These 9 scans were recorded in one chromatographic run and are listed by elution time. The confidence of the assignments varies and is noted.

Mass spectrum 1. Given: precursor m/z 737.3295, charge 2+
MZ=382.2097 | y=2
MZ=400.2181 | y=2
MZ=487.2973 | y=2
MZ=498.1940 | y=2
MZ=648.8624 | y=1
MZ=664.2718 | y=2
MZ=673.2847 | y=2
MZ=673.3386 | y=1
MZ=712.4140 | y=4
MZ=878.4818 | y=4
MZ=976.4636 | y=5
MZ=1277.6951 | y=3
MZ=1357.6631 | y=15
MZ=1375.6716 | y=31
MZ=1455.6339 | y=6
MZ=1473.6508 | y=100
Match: KTST[+79.9663]PS[+79.9663]PQPSKR (confidence 45%); or KT[+79.9663]STPS[+79.9663]PQPSKR (confidence 30%); or KTS[+79.9663]TPS[+79.9663]PQPSKR (confidence 15%)
Organism: Homo sapiens
Peak annotations (first sequence):
* 400.22 = b4-H3PO4
* 487.30 = y4
* 498.19 = b4
* 664.27 = b6-H3PO4
* 673.28 = y11²⁺
* 712.41 = y6
* 878.48 = y8-H3PO4
* 976.46 = y8
* 1473.65 = prec

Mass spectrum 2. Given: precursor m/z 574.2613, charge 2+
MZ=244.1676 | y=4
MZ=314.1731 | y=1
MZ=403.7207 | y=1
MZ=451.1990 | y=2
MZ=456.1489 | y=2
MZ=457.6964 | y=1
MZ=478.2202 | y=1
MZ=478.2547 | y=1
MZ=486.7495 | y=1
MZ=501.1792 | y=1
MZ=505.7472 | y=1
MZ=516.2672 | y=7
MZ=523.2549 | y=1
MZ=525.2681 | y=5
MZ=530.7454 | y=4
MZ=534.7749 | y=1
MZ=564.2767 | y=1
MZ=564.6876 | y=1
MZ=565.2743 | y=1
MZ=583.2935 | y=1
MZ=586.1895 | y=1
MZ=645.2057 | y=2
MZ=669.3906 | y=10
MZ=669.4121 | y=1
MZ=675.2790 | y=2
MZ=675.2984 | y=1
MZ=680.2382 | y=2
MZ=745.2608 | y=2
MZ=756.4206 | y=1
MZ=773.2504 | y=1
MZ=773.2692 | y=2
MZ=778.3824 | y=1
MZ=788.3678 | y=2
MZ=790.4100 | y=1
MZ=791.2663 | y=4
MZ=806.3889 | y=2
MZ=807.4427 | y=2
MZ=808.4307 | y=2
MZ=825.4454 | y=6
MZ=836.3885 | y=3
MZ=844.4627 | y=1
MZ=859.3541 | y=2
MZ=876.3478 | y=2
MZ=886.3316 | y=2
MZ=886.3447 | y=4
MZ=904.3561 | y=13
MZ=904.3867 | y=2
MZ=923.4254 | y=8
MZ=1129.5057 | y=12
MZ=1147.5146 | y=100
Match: SHSS[+79.9663]PSQIPK (confidence 60%); or SHS[+79.9663]SPSQIPK (confidence 35%)
Organism: Homo sapiens
Peak annotations (first sequence):
* 244.17 = y2
* 525.27 = prec-H3PO4²⁺
* 530.75 = y9²⁺
* 645.21 = b6-H2O
* 669.39 = y6
* 773.27 = b7-H2O
* 791.27 = b7
* 806.39 = b8-H3PO4
* 825.45 = y8-H3PO4
* 836.39 = y7
* 886.34 = b8-H2O
* 904.36 = b8
* 923.43 = y8
* 1147.51 = prec

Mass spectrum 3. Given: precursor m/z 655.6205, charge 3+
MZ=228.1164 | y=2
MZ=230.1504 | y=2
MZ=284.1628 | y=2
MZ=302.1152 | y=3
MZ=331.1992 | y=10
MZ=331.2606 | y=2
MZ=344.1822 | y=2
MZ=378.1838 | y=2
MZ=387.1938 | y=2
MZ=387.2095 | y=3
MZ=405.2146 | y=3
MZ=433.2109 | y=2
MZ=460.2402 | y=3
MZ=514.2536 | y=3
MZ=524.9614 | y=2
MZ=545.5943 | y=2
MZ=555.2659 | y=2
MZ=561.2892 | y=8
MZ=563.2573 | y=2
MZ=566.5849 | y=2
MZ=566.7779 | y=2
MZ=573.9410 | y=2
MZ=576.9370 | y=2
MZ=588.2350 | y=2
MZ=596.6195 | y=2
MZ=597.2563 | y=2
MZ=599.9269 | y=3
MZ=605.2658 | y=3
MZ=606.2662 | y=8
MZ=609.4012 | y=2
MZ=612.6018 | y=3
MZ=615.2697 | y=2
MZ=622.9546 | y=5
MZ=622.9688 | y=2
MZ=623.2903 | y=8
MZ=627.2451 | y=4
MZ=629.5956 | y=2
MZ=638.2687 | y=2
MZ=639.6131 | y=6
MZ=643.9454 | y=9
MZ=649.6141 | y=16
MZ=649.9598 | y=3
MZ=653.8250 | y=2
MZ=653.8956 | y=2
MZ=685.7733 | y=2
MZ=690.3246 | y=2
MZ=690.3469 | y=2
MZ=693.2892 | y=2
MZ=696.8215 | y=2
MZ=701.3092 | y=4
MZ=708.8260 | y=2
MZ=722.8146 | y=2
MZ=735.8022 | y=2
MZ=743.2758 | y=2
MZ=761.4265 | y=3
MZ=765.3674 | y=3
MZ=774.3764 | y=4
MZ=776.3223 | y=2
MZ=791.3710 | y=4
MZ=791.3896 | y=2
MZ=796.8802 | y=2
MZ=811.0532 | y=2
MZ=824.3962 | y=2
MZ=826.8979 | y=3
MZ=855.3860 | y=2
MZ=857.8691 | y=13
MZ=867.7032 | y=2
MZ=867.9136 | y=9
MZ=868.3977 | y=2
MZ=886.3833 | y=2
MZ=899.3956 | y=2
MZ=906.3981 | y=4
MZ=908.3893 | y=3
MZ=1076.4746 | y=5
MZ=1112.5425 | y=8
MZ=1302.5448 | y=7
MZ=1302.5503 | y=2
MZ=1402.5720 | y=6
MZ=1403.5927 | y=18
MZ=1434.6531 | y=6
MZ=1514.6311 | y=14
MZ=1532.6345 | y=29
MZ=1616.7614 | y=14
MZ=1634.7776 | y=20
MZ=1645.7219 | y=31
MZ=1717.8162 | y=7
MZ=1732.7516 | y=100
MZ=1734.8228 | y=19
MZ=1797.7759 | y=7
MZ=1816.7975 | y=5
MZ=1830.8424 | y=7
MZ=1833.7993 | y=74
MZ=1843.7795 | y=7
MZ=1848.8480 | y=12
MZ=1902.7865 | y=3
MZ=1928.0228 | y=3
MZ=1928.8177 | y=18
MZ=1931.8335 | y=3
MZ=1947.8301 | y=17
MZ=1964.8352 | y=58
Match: MTSLETKTS[+79.9663]DTETEPSK (confidence 65%); or MTSLETKT[+79.9663]SDTETEPSK (confidence 30%)
Organism: Homo sapiens
Peak annotations (first sequence):
* 230.15 = internal TK
* 302.12 = b3-H2O
* 331.20 = y3
* 344.18 = internal LET
* 387.19 = b7-H2O²⁺
* 405.21 = a4
* 433.21 = b4
* 460.24 = y4
* 561.29 = y5
* 622.95 = prec-H3PO4³⁺
* 623.29 = prec-H3PO4³⁺ isotope
* 638.27 = b11²⁺
* 649.61 = prec-H2O³⁺
* 690.32 = y6
* 693.29 = y12-H2O²⁺
* 774.38 = b7-NH3
* 791.37 = y7
* 791.39 = b7
* 857.87 = y15-H2O²⁺
* 906.40 = y8
* 908.39 = y16-H2O²⁺
* 1302.54 = y11
* 1403.59 = y12
* 1434.65 = y13-H3PO4
* 1514.63 = y13-H2O
* 1532.63 = y13
* 1634.78 = y15-H3PO4
* 1645.72 = y14
* 1732.75 = y15
* 1833.80 = y16
* 1964.84 = prec

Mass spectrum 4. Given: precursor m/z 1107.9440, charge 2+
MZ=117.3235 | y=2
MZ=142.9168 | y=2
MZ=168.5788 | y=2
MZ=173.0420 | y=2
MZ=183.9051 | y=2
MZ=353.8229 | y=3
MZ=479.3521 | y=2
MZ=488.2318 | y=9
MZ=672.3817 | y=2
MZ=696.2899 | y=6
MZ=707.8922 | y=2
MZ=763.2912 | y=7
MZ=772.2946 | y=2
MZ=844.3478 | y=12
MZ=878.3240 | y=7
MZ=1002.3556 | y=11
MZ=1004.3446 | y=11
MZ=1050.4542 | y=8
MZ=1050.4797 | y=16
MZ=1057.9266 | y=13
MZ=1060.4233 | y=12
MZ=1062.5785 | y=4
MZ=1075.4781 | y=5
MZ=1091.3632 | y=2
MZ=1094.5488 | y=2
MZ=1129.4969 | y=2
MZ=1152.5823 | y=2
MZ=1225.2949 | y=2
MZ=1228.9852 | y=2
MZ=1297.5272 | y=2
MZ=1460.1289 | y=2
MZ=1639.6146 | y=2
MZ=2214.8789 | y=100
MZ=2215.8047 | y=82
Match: ETC[+57.0215]VSGEDPTQGADLS[+79.9663]PDEK (confidence 60%)
Peak annotations:
* 488.23 = y4
* 763.29 = b7
* 878.32 = b8
* 2214.88 = prec

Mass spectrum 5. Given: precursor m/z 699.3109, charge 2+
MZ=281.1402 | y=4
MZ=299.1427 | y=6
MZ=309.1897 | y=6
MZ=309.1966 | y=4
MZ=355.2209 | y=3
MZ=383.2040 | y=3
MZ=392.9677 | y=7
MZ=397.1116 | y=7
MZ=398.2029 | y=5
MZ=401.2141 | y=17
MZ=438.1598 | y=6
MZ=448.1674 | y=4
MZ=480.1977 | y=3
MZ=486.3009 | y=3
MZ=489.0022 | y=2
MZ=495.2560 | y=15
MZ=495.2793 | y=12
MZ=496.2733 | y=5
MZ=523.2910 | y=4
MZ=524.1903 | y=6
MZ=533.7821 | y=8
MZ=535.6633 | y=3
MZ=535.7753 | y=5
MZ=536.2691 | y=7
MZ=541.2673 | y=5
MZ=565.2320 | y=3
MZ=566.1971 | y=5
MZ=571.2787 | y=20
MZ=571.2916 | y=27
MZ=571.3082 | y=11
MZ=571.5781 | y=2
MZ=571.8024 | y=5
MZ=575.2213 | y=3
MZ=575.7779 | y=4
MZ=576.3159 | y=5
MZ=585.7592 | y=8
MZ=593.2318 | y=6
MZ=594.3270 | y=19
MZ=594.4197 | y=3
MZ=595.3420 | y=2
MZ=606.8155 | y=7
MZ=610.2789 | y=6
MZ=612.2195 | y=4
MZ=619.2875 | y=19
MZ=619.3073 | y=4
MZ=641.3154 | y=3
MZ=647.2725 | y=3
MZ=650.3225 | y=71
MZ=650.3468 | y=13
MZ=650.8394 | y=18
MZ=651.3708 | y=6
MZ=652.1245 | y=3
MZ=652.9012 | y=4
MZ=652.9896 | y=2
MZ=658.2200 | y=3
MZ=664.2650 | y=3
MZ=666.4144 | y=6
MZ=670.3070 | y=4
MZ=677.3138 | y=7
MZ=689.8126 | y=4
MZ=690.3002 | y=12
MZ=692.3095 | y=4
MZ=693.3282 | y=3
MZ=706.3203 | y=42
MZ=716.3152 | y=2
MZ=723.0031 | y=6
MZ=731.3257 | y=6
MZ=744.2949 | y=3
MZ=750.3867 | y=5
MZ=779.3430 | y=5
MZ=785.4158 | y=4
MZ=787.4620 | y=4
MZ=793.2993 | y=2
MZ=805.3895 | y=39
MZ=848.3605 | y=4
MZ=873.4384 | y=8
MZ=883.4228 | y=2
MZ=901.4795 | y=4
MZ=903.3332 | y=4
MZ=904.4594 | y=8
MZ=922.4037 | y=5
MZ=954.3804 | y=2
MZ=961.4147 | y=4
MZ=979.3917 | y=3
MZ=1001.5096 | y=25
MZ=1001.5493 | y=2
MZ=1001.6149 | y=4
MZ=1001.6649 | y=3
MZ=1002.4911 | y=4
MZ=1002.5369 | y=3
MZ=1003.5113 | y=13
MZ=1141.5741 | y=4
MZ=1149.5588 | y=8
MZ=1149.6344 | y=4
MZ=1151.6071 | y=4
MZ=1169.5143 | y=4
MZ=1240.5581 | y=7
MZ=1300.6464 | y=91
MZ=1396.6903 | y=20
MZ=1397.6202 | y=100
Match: SAAS[+79.9663]PVVSSMPER (confidence 99%)
Backbone bonds with an ion: 6 of 12 | Organism: Homo sapiens
Peak annotations:
* 383.20 = y3-H2O
* 397.11 = b4
* 401.21 = y3
* 495.26 = b6-H3PO4
* 535.78 = y10-H3PO4²⁺
* 571.29 = y11-H3PO4²⁺
* 575.22 = b6-H2O
* 593.23 = b6
* 594.33 = b7-H3PO4
* 606.82 = y12-H3PO4²⁺
* 619.29 = y5
* 647.27 = y12-NH3²⁺
* 650.32 = prec-H3PO4²⁺
* 690.30 = prec-H2O²⁺
* 692.31 = b7
* 706.32 = y6
* 779.34 = b8
* 805.39 = y7
* 848.36 = b9-H2O
* 904.46 = y8
* 979.39 = b10-H2O
* 1001.51 = y9
* 1141.57 = y11-H3PO4
* 1397.62 = prec

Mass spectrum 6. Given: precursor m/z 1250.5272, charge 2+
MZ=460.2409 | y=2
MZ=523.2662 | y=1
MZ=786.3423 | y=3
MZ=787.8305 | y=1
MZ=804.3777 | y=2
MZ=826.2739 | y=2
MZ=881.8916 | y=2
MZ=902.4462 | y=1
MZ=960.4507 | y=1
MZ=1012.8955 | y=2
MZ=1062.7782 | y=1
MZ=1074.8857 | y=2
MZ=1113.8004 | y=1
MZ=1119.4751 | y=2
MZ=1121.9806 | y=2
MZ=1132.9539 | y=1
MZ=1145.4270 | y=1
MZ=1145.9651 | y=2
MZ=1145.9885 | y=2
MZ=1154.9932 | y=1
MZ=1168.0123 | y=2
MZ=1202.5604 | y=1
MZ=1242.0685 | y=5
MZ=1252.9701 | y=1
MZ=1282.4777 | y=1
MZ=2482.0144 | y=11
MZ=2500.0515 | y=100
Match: QGADREES[+79.9663]PMTGVC[+57.0215]VQQSPVASS (confidence 55%)
Peak annotations:
* 460.24 = y5
* 786.34 = b7
* 902.45 = y9
* 1145.99 = b21-NH3²⁺
* 1282.48 = b11
* 2500.05 = prec

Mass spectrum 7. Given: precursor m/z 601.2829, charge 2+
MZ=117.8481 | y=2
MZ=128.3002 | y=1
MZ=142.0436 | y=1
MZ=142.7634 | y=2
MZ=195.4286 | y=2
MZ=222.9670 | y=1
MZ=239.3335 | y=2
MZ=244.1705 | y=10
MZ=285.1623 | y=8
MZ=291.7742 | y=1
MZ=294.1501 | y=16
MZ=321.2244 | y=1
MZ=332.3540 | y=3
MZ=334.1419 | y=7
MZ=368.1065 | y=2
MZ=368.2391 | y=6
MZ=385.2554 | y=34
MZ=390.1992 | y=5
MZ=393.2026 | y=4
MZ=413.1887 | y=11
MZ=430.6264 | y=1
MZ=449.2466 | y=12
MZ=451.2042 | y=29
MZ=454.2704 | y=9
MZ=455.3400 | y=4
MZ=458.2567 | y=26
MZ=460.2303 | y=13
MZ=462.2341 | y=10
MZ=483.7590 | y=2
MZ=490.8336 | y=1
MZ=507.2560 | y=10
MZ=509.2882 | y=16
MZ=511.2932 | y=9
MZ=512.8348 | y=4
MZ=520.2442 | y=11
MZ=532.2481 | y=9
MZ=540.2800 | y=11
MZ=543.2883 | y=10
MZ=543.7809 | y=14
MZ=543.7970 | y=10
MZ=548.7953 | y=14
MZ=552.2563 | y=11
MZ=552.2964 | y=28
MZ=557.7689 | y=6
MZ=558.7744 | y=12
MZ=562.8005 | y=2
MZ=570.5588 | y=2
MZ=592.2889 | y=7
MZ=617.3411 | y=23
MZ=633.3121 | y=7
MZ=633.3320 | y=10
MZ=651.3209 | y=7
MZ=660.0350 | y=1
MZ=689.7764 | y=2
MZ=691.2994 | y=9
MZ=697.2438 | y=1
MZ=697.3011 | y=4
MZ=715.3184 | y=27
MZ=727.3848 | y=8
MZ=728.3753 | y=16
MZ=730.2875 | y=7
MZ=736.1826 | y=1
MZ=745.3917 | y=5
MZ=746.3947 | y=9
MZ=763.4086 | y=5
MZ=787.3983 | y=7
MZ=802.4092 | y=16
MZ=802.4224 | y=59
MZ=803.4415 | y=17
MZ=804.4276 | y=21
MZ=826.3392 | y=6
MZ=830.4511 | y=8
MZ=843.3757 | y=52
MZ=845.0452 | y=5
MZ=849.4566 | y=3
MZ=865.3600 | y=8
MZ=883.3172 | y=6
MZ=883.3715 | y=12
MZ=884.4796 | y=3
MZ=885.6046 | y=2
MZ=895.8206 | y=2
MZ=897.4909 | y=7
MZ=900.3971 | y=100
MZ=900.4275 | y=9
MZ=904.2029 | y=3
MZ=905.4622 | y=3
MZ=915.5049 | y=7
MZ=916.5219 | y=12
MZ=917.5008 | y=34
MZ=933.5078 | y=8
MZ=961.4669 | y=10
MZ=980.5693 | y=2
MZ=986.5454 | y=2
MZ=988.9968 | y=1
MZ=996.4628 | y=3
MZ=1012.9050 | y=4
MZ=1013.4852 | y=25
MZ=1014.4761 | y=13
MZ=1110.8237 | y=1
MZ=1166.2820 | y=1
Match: STLGQYS[+79.9663]PLR (confidence 99%)
Backbone bonds with an ion: 7 of 9 | Organism: Homo sapiens
Peak annotations:
* 385.26 = y3
* 413.19 = y6-H2O²⁺
* 458.26 = y8-H3PO4²⁺
* 462.23 = internal LGQY
* 552.26 = y4
* 552.30 = prec-H3PO4²⁺
* 557.77 = y9²⁺
* 617.34 = y5-H3PO4
* 697.30 = y5-H2O
* 715.32 = y5
* 745.39 = y6-H3PO4
* 802.42 = y7-H3PO4
* 843.38 = y6
* 883.37 = y7-NH3
* 900.40 = y7
* 915.50 = y8-H3PO4
* 996.46 = y8-NH3
* 1013.49 = y8

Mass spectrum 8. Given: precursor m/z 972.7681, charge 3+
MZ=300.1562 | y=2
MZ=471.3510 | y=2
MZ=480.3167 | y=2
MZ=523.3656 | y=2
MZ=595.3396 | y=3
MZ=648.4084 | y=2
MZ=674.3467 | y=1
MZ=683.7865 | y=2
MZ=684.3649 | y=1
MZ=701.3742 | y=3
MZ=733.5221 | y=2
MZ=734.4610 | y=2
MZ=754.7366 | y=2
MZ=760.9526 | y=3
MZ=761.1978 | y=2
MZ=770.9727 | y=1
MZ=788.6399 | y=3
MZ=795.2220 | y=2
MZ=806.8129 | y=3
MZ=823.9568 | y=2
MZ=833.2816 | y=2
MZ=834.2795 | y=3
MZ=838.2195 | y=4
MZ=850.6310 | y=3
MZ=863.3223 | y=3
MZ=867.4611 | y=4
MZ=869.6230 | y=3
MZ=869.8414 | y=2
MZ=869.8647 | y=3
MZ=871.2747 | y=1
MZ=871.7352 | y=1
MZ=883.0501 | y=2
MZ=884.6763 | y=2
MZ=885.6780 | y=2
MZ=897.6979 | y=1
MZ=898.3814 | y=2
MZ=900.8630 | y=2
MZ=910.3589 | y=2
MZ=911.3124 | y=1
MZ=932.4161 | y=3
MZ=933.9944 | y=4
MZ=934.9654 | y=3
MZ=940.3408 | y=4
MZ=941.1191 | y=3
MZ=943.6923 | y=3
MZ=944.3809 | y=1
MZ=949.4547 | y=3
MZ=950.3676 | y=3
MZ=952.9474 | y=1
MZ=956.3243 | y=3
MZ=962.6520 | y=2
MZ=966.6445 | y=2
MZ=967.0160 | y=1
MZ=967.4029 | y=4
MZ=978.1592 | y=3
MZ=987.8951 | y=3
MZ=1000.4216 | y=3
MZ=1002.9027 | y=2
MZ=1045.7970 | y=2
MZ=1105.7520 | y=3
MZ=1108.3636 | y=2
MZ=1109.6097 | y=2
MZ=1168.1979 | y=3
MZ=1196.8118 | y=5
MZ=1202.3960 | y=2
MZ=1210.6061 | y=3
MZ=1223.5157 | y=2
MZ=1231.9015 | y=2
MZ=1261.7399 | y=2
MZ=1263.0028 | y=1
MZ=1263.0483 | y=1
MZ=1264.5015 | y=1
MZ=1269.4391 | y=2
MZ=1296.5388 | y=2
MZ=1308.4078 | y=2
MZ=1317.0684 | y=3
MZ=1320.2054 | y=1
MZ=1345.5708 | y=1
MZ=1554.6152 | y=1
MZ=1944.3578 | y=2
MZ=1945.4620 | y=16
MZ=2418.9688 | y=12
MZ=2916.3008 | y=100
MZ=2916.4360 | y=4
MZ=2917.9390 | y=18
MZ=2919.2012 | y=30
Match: LLGLTPPEGGAGDRSEEEASST[+79.9663]EKPT[+79.9663]K (confidence 25%); or LLGLTPPEGGAGDRSEEEASS[+79.9663]TEKPT[+79.9663]K (confidence 15%); or LLGLTPPEGGAGDRSEEEASS[+79.9663]T[+79.9663]EKPTK (confidence 10%)
Peak annotations (first sequence):
* 480.32 = b5-H2O
* 863.32 = y6
* 869.84 = y14²⁺
* 950.37 = y7
* 1317.07 = y24²⁺
* 1345.57 = y25²⁺
* 2418.97 = y22
* 2916.30 = prec

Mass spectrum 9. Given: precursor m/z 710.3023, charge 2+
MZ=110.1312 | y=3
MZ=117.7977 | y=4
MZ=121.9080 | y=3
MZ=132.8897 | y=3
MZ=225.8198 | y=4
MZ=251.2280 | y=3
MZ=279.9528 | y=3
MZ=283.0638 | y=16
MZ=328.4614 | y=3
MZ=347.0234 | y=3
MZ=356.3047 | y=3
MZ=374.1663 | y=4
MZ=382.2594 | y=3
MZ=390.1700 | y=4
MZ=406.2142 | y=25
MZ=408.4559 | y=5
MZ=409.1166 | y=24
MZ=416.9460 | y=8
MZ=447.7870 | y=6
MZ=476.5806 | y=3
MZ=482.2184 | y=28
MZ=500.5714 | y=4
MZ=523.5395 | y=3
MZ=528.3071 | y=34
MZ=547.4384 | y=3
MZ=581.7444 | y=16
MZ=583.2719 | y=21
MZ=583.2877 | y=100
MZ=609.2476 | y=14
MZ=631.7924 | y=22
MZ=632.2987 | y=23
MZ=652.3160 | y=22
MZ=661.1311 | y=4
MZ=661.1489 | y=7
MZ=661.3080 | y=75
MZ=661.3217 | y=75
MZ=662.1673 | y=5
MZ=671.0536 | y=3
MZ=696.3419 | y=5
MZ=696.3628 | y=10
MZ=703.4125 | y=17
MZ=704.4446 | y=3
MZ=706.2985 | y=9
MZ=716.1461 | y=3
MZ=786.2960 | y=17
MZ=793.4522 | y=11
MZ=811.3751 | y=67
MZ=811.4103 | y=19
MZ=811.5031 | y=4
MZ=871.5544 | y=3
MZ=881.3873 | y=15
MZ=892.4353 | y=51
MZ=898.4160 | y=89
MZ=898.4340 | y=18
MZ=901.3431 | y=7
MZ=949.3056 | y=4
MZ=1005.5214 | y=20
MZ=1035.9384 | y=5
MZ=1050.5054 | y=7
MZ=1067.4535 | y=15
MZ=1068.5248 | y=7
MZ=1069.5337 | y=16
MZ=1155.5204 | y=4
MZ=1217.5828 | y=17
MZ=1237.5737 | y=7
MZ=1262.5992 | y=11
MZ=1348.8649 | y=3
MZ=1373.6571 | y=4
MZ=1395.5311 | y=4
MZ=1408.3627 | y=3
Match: SS[+79.9663]PGLSDTIFC[+57.0215]R (confidence 70%); or S[+79.9663]SPGLSDTIFC[+57.0215]R (confidence 30%)
Organism: Homo sapiens
Peak annotations (first sequence):
* 409.12 = b4
* 482.22 = y3
* 583.29 = y10²⁺
* 661.31 = prec-H3PO4²⁺
* 696.34 = y5
* 811.38 = y6
* 881.39 = y7-NH3
* 898.42 = y7
* 1050.51 = y9-H2O
* 1067.45 = b10-H2O
* 1068.52 = y9

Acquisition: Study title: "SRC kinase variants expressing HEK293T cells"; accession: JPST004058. The sample was prepared from Homo sapiens. Proteolytic enzyme: trypsin.